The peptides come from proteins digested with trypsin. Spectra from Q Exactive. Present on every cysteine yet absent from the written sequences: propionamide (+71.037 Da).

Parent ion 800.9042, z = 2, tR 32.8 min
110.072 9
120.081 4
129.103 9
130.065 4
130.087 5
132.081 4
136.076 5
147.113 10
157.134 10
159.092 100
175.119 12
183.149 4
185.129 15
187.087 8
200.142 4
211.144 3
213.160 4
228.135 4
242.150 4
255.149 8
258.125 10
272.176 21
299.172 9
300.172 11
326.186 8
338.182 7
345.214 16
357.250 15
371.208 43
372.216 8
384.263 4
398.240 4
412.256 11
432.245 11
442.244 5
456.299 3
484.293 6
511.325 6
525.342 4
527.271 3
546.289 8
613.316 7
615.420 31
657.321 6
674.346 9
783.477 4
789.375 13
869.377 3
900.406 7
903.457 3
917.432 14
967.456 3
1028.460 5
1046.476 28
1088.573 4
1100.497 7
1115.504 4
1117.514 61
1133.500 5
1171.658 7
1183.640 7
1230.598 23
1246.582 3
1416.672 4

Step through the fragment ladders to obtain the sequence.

The precursor's neutral mass is 1599.794 Da, given m/z 800.9042 and charge 2+.

Here is the y series, read from the C-terminus and starting from water plus a proton (19.018):
y1 147.113: +128.095 = K
y3 345.214: +198.101 = maybe P + T; order not shown
y4 432.245: +87.031 = S
y5 546.289: +114.044 = N
y6 674.346: +128.057 = Q
y7 789.375: +115.029 = D
y8 917.432: +128.057 = Q
y9 1046.476: +129.044 = E
y10 1117.514: +71.038 = A
y11 1230.598: +113.084 = L/I
y12 1416.672: +186.074 = W
Subtracting the last y ion from MH+: 184.13 = maybe A + L/I; order not shown

b series, N-terminal residue first, counted from a proton (1.007):
b2 185.129: +184.122 = maybe A + L/I; order not shown
b3 371.208: +186.079 = W
b4 484.293: +113.085 = L/I

Result: (184.122 Da)WLAEQDQNS(198.101 Da)K, incomplete where a mass is shown. L is written for L/I.

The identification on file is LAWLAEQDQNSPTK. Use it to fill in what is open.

184.122 = LA (calculated 184.121)
198.101 = PT (calculated 198.100)
Calculated mass 1599.789 Da; observed 1599.794 Da.

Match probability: 99%
Ion assignments:
129.103,y1-H2O
130.087,y1-NH3
147.113,y1
157.134,a2
159.092,immonium W
185.129,b2
258.125,int(AW)
272.176,int(WL-CO)
300.172,int(WL)
345.214,y3
371.208,b3
432.245,y4
442.244,int(AWLA)
456.299,a4
484.293,b4
546.289,y5
657.321,y6-NH3
674.346,y6
789.375,y7
900.406,y8-NH3
917.432,y8
1028.460,y9-H2O
1046.476,y9
1100.497,y10-NH3
1117.514,y10
1230.598,y11
1416.672,y12